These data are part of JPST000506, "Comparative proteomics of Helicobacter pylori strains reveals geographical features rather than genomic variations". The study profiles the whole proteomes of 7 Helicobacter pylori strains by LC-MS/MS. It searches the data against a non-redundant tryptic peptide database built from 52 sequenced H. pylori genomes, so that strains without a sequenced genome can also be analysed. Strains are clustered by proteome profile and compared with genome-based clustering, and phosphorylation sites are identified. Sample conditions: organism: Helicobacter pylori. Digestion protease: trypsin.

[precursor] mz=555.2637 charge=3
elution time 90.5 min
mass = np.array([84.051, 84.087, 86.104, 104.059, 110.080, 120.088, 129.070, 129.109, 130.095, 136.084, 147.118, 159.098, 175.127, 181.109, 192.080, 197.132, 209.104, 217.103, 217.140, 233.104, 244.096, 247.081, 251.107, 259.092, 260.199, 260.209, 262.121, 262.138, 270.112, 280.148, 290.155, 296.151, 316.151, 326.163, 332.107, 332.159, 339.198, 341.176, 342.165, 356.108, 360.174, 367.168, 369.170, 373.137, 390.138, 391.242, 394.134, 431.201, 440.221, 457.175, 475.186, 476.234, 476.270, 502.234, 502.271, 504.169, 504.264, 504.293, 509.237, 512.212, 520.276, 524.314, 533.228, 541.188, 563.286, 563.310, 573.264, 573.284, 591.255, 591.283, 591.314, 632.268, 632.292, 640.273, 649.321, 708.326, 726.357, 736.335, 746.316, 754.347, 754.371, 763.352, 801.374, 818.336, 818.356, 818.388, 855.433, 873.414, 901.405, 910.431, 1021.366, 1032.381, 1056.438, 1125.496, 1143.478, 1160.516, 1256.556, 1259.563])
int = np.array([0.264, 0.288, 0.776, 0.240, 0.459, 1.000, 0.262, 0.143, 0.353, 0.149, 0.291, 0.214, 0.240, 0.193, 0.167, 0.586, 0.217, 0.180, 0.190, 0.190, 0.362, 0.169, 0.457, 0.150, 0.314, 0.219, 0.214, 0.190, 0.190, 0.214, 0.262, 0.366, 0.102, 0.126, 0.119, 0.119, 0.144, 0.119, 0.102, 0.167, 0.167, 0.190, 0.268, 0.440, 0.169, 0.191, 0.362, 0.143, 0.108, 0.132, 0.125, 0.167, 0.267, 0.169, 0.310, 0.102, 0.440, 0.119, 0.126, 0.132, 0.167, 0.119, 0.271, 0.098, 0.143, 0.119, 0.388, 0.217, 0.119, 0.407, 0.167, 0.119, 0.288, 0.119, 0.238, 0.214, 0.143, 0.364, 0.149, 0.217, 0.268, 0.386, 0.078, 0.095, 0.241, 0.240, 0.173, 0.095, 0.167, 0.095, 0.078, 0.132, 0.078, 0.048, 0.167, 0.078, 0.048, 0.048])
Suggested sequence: [Gln->pyro-Glu]-QIAAHSYFNEEMIK, 99%
Theoretical neutral mass: 1662.7712 Da | Matched intensity: 34% | Cleavages seen: 10 of 13 | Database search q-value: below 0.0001 | Source protein: Oxygen-insensitive NADPH nitroreductase (rdxA, O25608) | Protein's organism: Helicobacter pylori | Neutral mass: 1662.769 Da | Residues whose order the peaks leave open: Q1-A3, A4-H5
Ion assignments:
y1 147.118
a2 197.132
y2 260.199
b3 296.151
y5-H2O 2+ 316.151
internal-AAHS 367.168
b7-NH3 2+ 369.170
internal-NEE 373.137
y3 391.242
y4-H2O 502.271
internal-NEEM 504.169
b5 504.264
internal-SYFN 512.212
y4 520.276
a6 563.286
b6-H2O 573.284
b6 591.283
y5-NH3 632.292
y10-H2O 2+ 640.273
y5 649.321
a7 726.357
b7-H2O 736.335
y6-NH3 746.316
b7 754.347
y6 763.352
a8 873.414
b8 901.405
y7 910.431
y8-NH3 1056.438
y9-NH3 1143.478
y9 1160.516
b11-NH3 1256.556